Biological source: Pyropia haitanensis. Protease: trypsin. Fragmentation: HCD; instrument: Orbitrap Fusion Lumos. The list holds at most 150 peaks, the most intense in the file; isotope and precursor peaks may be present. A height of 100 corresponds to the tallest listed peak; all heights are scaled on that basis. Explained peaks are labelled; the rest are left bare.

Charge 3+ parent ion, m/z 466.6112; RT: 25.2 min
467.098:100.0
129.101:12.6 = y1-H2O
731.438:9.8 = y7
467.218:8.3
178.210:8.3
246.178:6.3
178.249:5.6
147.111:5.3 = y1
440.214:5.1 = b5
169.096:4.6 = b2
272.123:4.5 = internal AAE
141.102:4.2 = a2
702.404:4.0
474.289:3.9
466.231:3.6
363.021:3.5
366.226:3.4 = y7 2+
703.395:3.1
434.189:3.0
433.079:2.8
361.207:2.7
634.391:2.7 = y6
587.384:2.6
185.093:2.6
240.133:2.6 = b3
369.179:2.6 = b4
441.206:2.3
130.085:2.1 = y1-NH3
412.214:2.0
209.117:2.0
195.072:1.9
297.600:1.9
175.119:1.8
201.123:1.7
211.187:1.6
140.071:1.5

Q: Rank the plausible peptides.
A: PAAEAVKPAVVAFK (prob. 99%)

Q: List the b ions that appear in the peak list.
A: b2, b3, b4 and b5.